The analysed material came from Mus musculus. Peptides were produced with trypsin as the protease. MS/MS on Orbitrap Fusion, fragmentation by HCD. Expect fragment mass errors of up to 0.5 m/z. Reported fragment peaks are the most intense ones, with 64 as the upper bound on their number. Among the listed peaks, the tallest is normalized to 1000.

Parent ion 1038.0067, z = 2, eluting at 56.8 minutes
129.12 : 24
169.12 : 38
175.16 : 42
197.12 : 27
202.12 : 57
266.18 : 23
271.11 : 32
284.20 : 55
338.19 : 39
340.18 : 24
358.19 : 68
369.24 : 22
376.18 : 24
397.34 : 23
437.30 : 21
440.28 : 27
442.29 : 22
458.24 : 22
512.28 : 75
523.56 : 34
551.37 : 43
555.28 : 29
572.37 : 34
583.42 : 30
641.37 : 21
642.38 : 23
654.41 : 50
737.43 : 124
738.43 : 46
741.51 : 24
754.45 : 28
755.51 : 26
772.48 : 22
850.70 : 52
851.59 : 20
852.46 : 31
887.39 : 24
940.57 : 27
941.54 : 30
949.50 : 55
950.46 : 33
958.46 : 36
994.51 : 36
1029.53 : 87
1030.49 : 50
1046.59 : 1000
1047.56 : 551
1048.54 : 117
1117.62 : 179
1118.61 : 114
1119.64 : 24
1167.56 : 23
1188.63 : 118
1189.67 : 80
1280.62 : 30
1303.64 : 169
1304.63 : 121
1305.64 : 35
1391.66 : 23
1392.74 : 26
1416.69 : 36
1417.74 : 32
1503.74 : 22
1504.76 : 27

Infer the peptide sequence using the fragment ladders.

Precursor record: m/z 1038.0067 | charge 2+ | neutral mass 2073.999 Da.

y series, read from the C-terminus, beginning at water plus a proton (19.018):
y1 175.16: +156.14 = R
y2 338.19: +163.03 = Y
y3 437.30: +99.11 = V
y4 551.37: +114.07 = N
y ion 737.43: +186.06 = a gap consistent with W, or A + D, or E + G, or S + V
y ion 852.46: +115.03 = D
y ion 949.50: +97.04 = P
y ion 1046.59: +97.09 = P
y ion 1117.62: +71.03 = A
y ion 1188.63: +71.01 = A
y ion 1303.64: +115.01 = D
y ion 1416.69: +113.05 = L/I
y ion 1503.74: +87.05 = S
From the final y ion to the whole peptide (MH+): 571.27 = a stretch that the mass alone does not identify

b fragments, read from the N-terminus, starting with one proton (1.007):
b2 202.12: +201.11 = a gap consistent with N + S
b4 376.18: +174.06 = a gap consistent with A + C, or S + S
b6 572.37: +196.19 = a gap consistent with P + V
b8 772.48: +200.11 = a gap consistent with A + E, or C + P, or L/I + S, or T + V
b9 887.39: +114.91 = D
b10 958.46: +71.07 = A

Sequence with mass gaps: (201.11 Da)(174.06 Da)(196.19 Da)SLDAAPPD(186.06 Da)NVYR. Mass does not tell L from I, so L stands for either.

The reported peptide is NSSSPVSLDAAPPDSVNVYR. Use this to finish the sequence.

201.11: NS, 201.075 by calculation
174.06: SS, 174.064 by calculation
196.19: PV, 196.121 by calculation
186.06: SV, 186.100 by calculation
The peptide's calculated mass is 2073.997 Da.

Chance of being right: 99%
Fragment matches: y1 (175.16), b2 (202.12), b3-H2O (271.11), y2 (338.19), b4-H2O (358.19), b4 (376.18), y3 (437.30), y4 (551.37), b6-NH3 (555.28), b6 (572.37), b7-H2O (641.37), b7-NH3 (642.38), y6 (737.43), y6 13C (738.43), b8-H2O (754.45), b8 (772.48), y7 (852.46), b9 (887.39), b10-H2O (940.57), b10-NH3 (941.54), y8 (949.50), y8 13C (950.46), b10 (958.46), y9 (1046.59), y9 13C (1047.56), y10 (1117.62), y10 13C (1118.61), y11 (1188.63), y11 13C (1189.67), y12 (1303.64), y12 13C (1304.63), y13 (1416.69), y13 13C (1417.74), y14 (1503.74)